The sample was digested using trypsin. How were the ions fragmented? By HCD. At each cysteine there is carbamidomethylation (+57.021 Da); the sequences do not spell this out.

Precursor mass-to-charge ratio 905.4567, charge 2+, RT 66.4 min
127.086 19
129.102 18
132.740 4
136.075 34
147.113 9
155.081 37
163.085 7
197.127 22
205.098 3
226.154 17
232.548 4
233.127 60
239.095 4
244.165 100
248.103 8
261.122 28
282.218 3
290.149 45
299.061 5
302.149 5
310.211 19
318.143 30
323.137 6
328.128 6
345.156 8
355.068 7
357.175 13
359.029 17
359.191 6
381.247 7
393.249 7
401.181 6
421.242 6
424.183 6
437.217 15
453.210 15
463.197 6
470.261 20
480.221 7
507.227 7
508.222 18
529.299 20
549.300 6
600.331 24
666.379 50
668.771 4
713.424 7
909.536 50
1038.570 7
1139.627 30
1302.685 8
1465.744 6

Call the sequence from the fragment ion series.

Precursor m/z 905.4567 at 2+ works out to 1808.899 Da neutral mass.

y ladder from the C-terminus, baseline water + proton = 19.018:
y1 147.113: +128.095 = K
y2 244.165: +97.052 = P
y3 359.191: +115.026 = D
y5 529.299: +170.108 = a gap that could be A + V, or G + L/I
y6 600.331: +71.032 = A
y7 713.424: +113.093 = L/I
y9 909.536: +196.112 = a gap that could be P + V
y10 1038.570: +129.034 = E
y11 1139.627: +101.057 = T
y12 1302.685: +163.058 = Y
y13 1465.744: +163.059 = Y
Subtracting the last y ion from MH+: 344.16 = a gap, left open

b series from the N-terminal end, starting value H+ (1.007):
b 248.103: +247.096 = a gap, left open
b 345.156: +97.053 = P
b 508.222: +163.066 = Y

From these steps alone: (247.096 Da)PYYTE(196.112 Da)LA(170.108 Da)DPK. Leu and Ile weigh the same, so both are written L.

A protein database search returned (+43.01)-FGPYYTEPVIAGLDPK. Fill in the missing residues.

Gap 247.096 -> (+43.01)-FG (247.096)
Gap 196.112 -> PV (196.121)
Gap 170.108 -> GL (170.106)
Calculated mass 1808.899 Da; observed 1808.899 Da.

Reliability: 0.99
Interpreted peaks: 147.113 is y1 +K, 244.165 is y2 +P, 359.191 is y3 +D, 529.299 is y5 +GL, 600.331 is y6 +A, 713.424 is y7 +I, 909.536 is y9 +PV, 1038.570 is y10 +E, 1139.627 is y11 +T, 1302.685 is y12 +Y, 1465.744 is y13 +Y, 248.103 is b2 +(+43.01)-FG, 345.156 is b3 +P, 508.222 is b4 +Y, 129.102 is y1-H2O, 226.154 is y2-H2O, 163.085 is a1, 480.221 is a4, 310.211 is internal PVI, 318.143 is internal GPY, 357.175 is internal AGLD, 381.247 is internal PVIA, 424.183 is internal PYY, 136.075 is Imm-Y